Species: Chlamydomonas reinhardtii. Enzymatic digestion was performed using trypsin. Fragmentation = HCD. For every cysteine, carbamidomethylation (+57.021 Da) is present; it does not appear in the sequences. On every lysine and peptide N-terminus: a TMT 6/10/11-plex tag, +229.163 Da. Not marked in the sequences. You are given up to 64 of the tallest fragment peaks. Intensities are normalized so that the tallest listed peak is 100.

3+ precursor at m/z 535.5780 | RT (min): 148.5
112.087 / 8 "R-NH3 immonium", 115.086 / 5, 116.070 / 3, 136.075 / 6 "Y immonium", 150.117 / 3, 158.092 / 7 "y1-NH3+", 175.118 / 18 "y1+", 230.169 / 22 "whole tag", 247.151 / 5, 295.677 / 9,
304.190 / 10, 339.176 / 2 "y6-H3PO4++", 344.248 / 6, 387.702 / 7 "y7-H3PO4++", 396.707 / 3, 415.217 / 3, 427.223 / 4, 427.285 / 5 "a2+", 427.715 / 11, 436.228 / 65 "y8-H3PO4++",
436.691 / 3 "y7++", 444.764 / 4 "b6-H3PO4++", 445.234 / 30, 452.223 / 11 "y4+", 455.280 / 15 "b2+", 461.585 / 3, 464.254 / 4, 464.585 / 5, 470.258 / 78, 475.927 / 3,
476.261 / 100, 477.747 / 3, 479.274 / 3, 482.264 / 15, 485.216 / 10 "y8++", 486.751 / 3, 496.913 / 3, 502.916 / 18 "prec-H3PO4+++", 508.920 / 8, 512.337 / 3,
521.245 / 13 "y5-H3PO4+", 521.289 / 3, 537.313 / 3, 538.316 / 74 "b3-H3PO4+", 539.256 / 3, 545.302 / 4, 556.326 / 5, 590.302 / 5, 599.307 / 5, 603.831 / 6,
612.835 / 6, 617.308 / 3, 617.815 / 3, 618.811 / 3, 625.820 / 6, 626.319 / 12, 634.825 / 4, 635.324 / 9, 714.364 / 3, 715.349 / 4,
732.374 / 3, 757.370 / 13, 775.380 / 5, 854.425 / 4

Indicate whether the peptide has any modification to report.
Yes. Reportable: phosphorylation on T3 and phosphorylation on S7.

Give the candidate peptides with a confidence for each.
1. PQT(+79.97)PPRS(+79.97)GGYR, probability 99%

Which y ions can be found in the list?
y1, y4, y7 and y8.

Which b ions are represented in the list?
b2.

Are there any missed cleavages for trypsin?
1, on the C-terminal side of R6.